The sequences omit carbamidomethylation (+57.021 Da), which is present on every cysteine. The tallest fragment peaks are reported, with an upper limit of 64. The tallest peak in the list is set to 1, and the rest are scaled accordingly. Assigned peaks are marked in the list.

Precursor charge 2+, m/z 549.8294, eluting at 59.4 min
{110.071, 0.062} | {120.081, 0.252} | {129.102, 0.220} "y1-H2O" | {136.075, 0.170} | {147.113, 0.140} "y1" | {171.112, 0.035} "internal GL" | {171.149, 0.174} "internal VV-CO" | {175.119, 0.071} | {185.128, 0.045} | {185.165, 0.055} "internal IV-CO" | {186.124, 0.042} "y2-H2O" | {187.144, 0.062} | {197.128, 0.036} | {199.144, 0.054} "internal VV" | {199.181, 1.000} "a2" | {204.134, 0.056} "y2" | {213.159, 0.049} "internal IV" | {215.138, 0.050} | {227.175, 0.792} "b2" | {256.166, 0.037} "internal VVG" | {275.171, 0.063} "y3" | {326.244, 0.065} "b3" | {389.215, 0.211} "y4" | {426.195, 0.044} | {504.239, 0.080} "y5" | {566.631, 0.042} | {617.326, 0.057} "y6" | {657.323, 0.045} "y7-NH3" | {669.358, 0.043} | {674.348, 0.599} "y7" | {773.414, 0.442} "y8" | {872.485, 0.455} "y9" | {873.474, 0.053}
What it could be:
#1 IIVVGLDNAGK | 99%
Modifications: none
Molecular formula: C49H87N13O15
Theoretical neutral mass: 1097.6445 Da
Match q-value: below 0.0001
From protein: ADP-ribosylation factor-like protein 5 (LOC101257439, A0A3Q7FEU3)
Protein's organism: Solanum lycopersicum
Measured neutral mass: 1097.644 Da

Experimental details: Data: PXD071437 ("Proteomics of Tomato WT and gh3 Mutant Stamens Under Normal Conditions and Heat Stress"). The specimen is from Solanum lycopersicum. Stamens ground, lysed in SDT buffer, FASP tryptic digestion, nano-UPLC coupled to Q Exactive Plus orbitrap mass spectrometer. Conditions of this sample: strain: Micro-Tom; material: stamens from 10 mm floral buds. The proteins underwent trypsin digestion.